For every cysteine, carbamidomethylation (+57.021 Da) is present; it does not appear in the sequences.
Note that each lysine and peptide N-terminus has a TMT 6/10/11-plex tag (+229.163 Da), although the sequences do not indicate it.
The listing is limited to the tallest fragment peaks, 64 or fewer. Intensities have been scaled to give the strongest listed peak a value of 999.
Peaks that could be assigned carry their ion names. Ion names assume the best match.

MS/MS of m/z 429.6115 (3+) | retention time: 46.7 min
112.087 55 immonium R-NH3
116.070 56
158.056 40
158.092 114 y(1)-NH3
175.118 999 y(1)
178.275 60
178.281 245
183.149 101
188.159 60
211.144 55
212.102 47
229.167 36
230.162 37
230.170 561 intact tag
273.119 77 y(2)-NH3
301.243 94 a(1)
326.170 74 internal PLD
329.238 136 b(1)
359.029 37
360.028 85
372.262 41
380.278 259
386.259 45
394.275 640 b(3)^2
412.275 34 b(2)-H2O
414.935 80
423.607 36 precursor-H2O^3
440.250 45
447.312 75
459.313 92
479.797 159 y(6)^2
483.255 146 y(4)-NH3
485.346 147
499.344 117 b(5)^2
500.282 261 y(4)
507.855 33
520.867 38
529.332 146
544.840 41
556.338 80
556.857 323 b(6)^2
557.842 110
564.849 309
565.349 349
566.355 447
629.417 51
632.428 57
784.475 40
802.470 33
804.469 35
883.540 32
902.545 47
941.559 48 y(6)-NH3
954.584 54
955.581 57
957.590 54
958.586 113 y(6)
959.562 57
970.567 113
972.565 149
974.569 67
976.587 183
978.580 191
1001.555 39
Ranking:
1) VTKPLDR, 80%
Neutral mass: 1285.813 Da

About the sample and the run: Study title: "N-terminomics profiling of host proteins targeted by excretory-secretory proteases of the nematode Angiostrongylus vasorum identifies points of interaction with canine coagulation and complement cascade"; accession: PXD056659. Organisms in this study: Canis lupus familiaris and Angiostrongylus vasorum. Recorded for this sample: material: plasma (citrate); health: healthy; tmt channels: Angiostrongylus vasorum ESP-treated and PBS control, 5 dogs each; extract: post-polymer N-terminal peptides (TAILS). The protein sample was treated with trypsin for digestion. Mass spectrometer Orbitrap Fusion Lumos, fragmentation HCD.